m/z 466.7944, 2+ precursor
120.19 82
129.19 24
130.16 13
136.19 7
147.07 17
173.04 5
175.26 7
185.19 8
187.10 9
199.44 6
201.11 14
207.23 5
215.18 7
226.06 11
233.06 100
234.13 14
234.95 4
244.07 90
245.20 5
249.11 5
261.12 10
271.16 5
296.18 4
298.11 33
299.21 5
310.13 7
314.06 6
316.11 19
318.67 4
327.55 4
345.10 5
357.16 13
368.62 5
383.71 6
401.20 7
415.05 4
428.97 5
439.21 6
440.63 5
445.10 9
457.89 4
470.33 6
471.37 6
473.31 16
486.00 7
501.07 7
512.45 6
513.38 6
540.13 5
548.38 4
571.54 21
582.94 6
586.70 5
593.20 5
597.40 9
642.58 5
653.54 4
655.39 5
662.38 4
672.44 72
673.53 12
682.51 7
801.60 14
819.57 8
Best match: LFTTLLPK
Estimated probability: 99%
Other contenders: none found
Chemical formula: C46H77N9O11
Mass error: -0.0 ppm
Matched intensity: 59%
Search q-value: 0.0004
Protein: UDP-N-acetylmuramoyl-L-alanyl-D-glutamate--2,6-diaminopimelate ligase (murE, A0AAX3WGY6)
Protein's organism: Methylorubrum extorquens
Residues whose order the peaks leave open: none
What each peak is: imm(F) = 120.19, y1-H2O = 129.19, y1 = 147.07, y2-H2O = 226.06, a2 = 233.06, y2 = 244.07, b2 = 261.12, y3 = 357.16, b4-H2O = 445.10, y4 = 470.33, y5 = 571.54, y6-NH3 = 655.39, y6 = 672.44, y6 isotope = 673.53, y7-H2O = 801.60, y7 = 819.57

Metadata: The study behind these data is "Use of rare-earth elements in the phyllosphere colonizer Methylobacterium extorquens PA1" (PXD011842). The material is from Methylorubrum extorquens PA1. Experimental condition: strain: PA1; material: bacterial cells. Cleaved with trypsin. Acquisition details: instrument Orbitrap Fusion, fragmentation HCD. Expect fragment mass errors of up to 0.5 m/z.